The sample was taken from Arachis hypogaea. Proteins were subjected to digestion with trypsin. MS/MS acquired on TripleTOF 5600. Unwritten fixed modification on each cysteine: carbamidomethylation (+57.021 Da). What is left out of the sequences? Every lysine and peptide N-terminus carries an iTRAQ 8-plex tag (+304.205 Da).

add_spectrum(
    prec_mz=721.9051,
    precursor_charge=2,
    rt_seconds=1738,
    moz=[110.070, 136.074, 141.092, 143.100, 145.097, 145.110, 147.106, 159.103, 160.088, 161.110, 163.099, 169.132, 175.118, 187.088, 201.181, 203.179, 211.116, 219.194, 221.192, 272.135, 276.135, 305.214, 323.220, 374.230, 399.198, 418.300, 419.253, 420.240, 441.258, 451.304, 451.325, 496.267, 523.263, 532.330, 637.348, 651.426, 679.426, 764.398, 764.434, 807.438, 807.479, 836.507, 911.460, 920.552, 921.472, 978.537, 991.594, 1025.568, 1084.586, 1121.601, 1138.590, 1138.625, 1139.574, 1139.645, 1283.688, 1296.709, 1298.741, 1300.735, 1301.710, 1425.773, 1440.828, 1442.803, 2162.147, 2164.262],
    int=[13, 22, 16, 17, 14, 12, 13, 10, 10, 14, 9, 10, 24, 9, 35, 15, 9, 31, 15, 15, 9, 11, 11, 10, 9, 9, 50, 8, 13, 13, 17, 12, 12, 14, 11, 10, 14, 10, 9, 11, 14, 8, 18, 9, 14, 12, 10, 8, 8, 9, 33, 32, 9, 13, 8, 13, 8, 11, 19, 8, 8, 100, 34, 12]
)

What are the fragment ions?
175.118 is y1 +R; 523.263 is y4 +AYN; 764.398 is y6 +QI; 911.460 is y7 +F; 419.253 is b1 +N; 532.330 is b2 +L; 807.479 is b4 +FQ; 920.552 is b5 +I; 991.594 is b6 +A; 272.135 is y2-NH3; 651.426 is a3; 1442.803 is precursor; 136.074 is imm. Y; 305.214 is cleaved tag

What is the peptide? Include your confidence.
1. NLFQIAYNR (near certain)

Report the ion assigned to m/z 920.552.
The signal at m/z 920.552 is annotated b5: the first 5 residues (NLFQI), charge 1+.